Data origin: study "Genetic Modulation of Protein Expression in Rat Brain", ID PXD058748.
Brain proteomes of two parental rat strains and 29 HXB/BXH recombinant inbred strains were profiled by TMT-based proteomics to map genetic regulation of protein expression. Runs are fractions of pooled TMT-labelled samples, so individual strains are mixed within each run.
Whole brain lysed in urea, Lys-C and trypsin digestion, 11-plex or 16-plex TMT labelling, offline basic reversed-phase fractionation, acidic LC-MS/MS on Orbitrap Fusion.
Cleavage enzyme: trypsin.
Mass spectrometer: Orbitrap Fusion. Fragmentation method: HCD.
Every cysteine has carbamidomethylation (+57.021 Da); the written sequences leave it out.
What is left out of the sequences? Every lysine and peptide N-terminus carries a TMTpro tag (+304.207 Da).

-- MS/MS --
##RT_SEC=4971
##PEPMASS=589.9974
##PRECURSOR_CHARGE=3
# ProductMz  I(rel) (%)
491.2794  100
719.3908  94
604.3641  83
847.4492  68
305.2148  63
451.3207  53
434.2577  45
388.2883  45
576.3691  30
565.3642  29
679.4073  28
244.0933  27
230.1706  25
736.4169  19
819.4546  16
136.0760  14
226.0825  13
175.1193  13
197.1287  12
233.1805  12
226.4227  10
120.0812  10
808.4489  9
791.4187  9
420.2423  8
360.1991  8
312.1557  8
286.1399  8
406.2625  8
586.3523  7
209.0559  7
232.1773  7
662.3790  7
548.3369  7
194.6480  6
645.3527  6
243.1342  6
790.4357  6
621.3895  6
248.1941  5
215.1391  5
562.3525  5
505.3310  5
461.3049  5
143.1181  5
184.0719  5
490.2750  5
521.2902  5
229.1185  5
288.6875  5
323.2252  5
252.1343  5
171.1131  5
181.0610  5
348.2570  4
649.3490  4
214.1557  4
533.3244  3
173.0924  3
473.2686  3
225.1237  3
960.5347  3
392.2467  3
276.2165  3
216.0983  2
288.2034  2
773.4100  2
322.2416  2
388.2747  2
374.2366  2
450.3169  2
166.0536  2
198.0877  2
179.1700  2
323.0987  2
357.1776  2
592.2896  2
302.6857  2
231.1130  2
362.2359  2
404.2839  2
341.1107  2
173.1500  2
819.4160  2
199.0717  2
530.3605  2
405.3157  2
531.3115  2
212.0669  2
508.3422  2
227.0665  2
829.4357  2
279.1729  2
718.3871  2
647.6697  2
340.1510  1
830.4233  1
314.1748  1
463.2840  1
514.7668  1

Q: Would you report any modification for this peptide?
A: No modifications to list.

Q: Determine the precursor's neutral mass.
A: M = (m/z − 1.00728) × 3 = 1766.970 Da.

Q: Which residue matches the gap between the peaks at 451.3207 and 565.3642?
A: Gap: 114.0435 | Match: asparagine (N) | Residue mass: 114.0429

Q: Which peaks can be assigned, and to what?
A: 451.3207 [y1 +K] | 565.3642 [y2 +N] | 679.4073 [y3 +N] | 808.4489 [y4 +E] | 434.2577 [b1 +E] | 491.2794 [b2 +G] | 604.3641 [b3 +I] | 719.3908 [b4 +D] | 847.4492 [b5 +Q] | 960.5347 [b6 +L] | 548.3369 [y2-NH3] | 662.3790 [y3-NH3] | 790.4357 [y4-H2O] | 791.4187 [y4-NH3] | 473.2686 [b2-H2O] | 586.3523 [b3-H2O] | 829.4357 [b5-H2O] | 830.4233 [b5-NH3] | 406.2625 [a1] | 463.2840 [a2] | 576.3691 [a3] | 819.4546 [a5] | 143.1181 [internal GI-CO] | 171.1131 [internal GI] | 215.1391 [internal LE-CO] | 216.0983 [internal DQ-CO] | 225.1237 [internal LE-H2O] | 229.1185 [internal ID] | 243.1342 [internal LE] | 244.0933 [internal DQ] | 286.1399 [internal GID] | 357.1776 [internal IDQ] | 305.2148 [whole tag]

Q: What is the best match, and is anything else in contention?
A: EGIDQLENNK - 0.99

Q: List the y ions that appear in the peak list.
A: y1, y2, y3 and y4.